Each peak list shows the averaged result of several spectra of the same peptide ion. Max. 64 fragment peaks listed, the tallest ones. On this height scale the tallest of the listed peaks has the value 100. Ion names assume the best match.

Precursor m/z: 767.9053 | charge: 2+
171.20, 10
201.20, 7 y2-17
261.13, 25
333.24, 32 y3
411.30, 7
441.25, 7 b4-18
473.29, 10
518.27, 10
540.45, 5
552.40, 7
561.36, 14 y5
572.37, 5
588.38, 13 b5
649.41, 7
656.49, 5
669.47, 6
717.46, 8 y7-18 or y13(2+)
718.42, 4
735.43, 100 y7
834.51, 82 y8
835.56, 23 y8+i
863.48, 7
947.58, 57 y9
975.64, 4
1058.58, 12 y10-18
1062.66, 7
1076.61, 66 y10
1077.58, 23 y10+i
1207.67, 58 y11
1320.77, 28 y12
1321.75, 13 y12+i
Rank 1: TLLMELVSSEVDAK, 0.99
Chemical formula: C66H115N15O24S | Calculated monoisotopic mass: 1533.7960 Da | Explained intensity: 82% | Bond coverage: 8 of 13 | Order taken from the database: T1-L2, E10-V11, D12-K14

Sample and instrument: Sample: Zea mays. Fragmented by HCD. Low-resolution MS/MS; allow 0.5 m/z on fragment masses.